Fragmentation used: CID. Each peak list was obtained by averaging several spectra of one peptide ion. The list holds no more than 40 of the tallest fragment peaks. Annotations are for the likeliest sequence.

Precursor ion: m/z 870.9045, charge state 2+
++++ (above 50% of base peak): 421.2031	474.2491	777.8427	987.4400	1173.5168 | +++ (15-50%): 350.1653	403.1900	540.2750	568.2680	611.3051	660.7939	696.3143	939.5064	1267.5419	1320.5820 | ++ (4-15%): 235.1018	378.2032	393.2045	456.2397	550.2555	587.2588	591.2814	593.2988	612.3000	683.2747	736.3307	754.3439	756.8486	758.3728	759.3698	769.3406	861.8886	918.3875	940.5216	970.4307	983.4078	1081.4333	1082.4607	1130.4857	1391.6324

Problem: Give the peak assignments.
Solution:
474.25: y4
611.31: y5
758.37: y6
987.44: y8
1173.52: y9
587.26: y9 2+
1320.58: y10
660.79: y10 2+
1391.63: y11
696.31: y11 2+
777.84: y12 2+
350.17: b3
421.20: b4
568.27: b5
754.34: b6
983.41: b8
1130.49: b9
1267.54: b10
456.24: y4-H2O
593.30: y5-H2O
403.19: b4-H2O
550.26: b5-H2O
736.33: b6-H2O
393.20: a4
540.28: a5
861.89: precursor-H2O 2+
235.10: int. YA
612.30: y5 13C

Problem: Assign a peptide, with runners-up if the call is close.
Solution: SVYAFWDNFHPTEK (99%)

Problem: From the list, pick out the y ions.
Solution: y4, y5, y6, y8, y9, y10, y11 and y12.

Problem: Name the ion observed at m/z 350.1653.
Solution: m/z 350.1653: b3, the first 3 residues (SVY), charge 1+.

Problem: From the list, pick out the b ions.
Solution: b3, b4, b5, b6, b8, b9 and b10.